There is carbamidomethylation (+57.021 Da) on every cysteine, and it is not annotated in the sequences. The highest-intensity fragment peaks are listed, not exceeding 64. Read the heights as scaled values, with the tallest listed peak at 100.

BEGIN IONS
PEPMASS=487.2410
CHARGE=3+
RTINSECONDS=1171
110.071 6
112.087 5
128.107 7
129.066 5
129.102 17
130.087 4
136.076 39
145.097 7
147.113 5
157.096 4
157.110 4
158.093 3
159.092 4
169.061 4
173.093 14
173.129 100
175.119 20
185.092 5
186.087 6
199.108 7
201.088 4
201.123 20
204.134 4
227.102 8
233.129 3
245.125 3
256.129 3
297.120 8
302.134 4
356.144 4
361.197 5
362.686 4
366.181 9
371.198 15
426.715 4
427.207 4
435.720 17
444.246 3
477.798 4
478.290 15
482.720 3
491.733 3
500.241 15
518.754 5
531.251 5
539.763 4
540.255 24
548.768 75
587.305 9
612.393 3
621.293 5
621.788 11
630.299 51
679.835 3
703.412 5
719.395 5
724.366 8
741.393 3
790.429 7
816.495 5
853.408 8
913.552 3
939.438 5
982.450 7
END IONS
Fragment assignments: 173.129 a2 | 548.768 y8^2+ | 630.299 y9^2+ | 136.076 immonium Y | 540.255 y8-17^2+ | 175.119 y1 | 201.123 b2 | 435.720 y6^2+ | 500.241 y7^2+ | 371.198 y5^2+ | 621.788 y9-17^2+ | 366.181 y8^3+ | 587.305 y4-17 | 227.102 int PE | 724.366 y5-17 | 853.408 y6-17 | 199.108 int PE-28 | 982.450 y7-17 | 110.071 immonium H | 112.087 immonium R-17 | 621.293 y9-18^2+ | 361.197 y2 | 539.763 y8-18^2+ | 159.092 immonium W | 356.144 int PEE | 362.686 y5-17^2+ | 427.207 y6-17^2+ | 157.110 y1-18 | 426.715 y6-18^2+ | 491.733 y7-17^2+ | 741.393 y5 | 158.093 y1-17 | 679.835 y10^2+
Suggested sequence: TVYPEEHSRWR
Assignment confidence: 99%
Formula: C65H94N20O19
Precursor error: +0.5 ppm
Matched intensity: 74%
Precursor neutral mass: 1458.701 Da
Residues the ladder does not order: H7-R9

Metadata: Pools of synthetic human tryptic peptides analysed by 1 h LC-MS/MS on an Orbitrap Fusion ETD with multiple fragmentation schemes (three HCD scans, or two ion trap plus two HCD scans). Sample details: run type: standard. The spectra were recorded with HCD fragmentation. Source: synthetic peptides.